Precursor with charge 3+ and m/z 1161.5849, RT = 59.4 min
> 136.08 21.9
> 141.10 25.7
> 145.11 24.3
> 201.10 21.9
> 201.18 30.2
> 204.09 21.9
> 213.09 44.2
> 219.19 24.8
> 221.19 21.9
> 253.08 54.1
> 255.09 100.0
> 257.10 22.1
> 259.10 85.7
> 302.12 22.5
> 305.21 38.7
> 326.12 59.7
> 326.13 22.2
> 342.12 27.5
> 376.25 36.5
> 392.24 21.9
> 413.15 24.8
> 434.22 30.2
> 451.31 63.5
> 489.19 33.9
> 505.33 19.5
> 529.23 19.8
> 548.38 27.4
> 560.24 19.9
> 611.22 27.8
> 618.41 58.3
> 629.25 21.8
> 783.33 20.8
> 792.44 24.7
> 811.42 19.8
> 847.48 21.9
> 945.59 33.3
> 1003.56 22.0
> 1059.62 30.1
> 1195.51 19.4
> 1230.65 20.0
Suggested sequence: [iTRAQ8plex]-SLLPMVNPDEIVFGGWDISNM[Oxidation]NLADAMGR (0.85)
PTMs: an iTRAQ 8-plex tag on the N-terminus and oxidation on M21
Chemical formula: C145[13C]7H240N39[15N]O47S3
Calculated monoisotopic mass: 3481.6987 Da
Share of listed intensity explained: 20%
Source protein: inositol-3-phosphate synthase (Ahy_A03g011898, A0A444ZX63)
Taxon: Arachis hypogaea
Neutral mass: 3481.733 Da
Order not shown by the fragments: P4-V6, P8-I18, S19-D25, A26-R29
Marked peaks:
305.21 → intact tag
392.24 → b1
434.22 → y4
505.33 → b2
618.41 → b3
945.59 → b6
1059.62 → b7
1195.51 → y11

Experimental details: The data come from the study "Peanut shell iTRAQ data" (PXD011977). The sample comes from Arachis hypogaea. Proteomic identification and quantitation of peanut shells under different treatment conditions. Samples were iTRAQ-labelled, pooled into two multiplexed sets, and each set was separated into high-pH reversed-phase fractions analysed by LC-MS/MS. Proteins were proteolysed with trypsin. The spectra were recorded on TripleTOF 5600.